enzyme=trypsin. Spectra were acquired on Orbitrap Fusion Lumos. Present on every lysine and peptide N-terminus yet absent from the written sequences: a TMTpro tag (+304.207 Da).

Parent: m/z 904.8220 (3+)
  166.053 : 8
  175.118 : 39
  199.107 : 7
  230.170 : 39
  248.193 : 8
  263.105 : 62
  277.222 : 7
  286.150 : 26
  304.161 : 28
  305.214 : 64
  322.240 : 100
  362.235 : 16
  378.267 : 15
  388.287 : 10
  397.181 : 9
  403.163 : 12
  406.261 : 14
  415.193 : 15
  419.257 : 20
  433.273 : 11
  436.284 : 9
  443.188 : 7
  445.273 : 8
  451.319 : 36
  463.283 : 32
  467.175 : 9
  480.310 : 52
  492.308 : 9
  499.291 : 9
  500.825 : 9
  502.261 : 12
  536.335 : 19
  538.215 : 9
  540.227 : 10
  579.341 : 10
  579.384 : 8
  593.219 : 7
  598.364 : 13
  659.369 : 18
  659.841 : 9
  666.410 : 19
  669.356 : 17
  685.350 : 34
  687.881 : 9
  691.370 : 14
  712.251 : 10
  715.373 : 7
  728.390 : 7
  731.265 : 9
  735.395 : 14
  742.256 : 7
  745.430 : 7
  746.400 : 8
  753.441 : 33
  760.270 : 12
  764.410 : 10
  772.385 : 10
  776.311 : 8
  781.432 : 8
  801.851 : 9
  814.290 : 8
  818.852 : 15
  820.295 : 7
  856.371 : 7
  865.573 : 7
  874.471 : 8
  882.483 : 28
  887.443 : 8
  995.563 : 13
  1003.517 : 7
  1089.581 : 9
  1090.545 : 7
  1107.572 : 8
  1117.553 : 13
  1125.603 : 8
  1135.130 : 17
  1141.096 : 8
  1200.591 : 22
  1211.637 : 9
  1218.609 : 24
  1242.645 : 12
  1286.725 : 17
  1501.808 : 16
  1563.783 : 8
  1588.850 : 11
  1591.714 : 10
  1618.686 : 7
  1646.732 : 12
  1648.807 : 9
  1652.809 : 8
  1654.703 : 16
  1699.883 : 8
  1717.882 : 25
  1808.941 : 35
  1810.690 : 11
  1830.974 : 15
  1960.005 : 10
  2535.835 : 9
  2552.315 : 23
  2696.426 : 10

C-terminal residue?
Lysine (K)

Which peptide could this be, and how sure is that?
QKYEESQSELESSQK
P(correct): 99%

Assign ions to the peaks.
{"305.21": "intact tag", "433.27": "b1", "451.32": "y1", "579.34": "b4 2+", "579.38": "y2", "666.41": "y3", "753.44": "y4", "865.57": "b2", "882.48": "y5", "995.56": "y6", "1107.57": "y7-NH3", "1211.64": "y8", "1286.73": "b5", "1501.81": "b7", "1588.85": "b8", "1699.88": "b9-H2O", "1717.88": "b9", "1830.97": "b10", "1960.01": "b11"}

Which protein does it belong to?
Myosin-6 (Myh6, Q02566), residues 1460 to 1474; it is shared, with other genes numbering 1.

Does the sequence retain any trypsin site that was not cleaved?
It contains 1, located after K2.